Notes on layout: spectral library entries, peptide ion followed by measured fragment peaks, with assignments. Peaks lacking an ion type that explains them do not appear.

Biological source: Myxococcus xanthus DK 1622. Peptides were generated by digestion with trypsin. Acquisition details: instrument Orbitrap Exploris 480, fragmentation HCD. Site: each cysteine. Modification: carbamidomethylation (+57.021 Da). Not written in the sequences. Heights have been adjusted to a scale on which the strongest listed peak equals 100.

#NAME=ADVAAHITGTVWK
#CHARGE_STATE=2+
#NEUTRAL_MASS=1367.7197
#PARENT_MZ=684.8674
286.140; I=80 = b3+
316.170; I=48 = y2-NH3+
333.191; I=100 = y2+
357.176; I=51 = b4+
497.772; I=61 = y9-H2O++
565.271; I=66 = b6+
691.390; I=45 = y6+
779.399; I=55 = b8+
804.461; I=76 = y7+
941.527; I=82 = y8+
994.533; I=60 = y9-H2O+
1012.570; I=63 = y9+
1018.520; I=94 = b11-H2O+
$$$$
P(correct): 99%

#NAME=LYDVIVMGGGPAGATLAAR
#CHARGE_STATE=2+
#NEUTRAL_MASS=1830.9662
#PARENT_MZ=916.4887
277.156; I=9 = b2+
312.228; I=4 = int(VIV)
317.193; I=5 = y3+
328.187; I=11 = int(DVI)
392.182; I=53 = b3+
430.278; I=3 = y4+
491.250; I=41 = b4+
531.322; I=3 = y5+
576.340; I=10 = a5+
604.336; I=20 = b5+
659.388; I=8 = y7+
675.412; I=3 = a6+
703.404; I=13 = b6+
827.475; I=25 = y9+
884.495; I=21 = y10+
941.511; I=31 = y11+
998.536; I=100 = y12+
1129.577; I=82 = y13+
1228.648; I=70 = y14+
1341.736; I=21 = y15+
$$$$
P(correct): 99%

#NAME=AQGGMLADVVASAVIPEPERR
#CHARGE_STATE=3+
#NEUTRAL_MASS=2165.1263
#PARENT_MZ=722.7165
258.144; I=20 = int(VAS)
331.224; I=5 = y2+
612.833; I=3 = y11++
662.376; I=3 = y12++
711.904; I=15 = y13++
769.423; I=15 = y14++
783.402; I=3 = y6+
804.938; I=39 = y15++
861.480; I=33 = y16++
927.003; I=7 = y17++
955.518; I=12 = y18++
984.022; I=100 = y19++
1039.548; I=8 = y20-NH3++
$$$$
P(correct): 99%